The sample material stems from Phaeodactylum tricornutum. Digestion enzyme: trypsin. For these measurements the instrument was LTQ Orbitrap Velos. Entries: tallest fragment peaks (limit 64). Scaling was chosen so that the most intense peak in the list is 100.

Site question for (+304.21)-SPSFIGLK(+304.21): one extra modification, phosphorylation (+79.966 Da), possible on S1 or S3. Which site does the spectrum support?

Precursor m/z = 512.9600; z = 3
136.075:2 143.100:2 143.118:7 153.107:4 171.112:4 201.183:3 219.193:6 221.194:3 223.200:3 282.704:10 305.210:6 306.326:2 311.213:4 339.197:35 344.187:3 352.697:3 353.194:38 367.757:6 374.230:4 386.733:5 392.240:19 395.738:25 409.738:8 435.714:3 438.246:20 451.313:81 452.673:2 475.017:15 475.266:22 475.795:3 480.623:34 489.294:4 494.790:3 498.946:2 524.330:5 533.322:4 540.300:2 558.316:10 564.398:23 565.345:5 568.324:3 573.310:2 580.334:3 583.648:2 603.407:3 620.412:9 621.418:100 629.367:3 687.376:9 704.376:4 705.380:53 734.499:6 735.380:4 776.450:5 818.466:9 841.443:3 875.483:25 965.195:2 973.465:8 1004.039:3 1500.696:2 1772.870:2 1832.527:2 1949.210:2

On the basis of b1 at 392.240, b2 at 489.294 and y7++ at 573.310, the site that fits is S3, not S1. The site is S3, and the peptide is written (+304.21)-SPS(+79.97)FIGLK(+304.21).

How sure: confident, 99%
Marked peaks:
mz,ion
143.118,internal-IG-CO
171.112,internal-IG
282.704,y2++
305.210,tag ion
311.213,y3++
367.757,y4++
392.240,b1
451.313,y1
475.795,y6-H3PO4++
489.294,b2
524.330,y7-H3PO4++
558.316,b3-H3PO4
564.398,y2
573.310,y7++
603.407,y3-H2O
621.418,y3
705.380,b4-H3PO4
734.499,y4
818.466,b5-H3PO4
875.483,b6-H3PO4
973.465,b6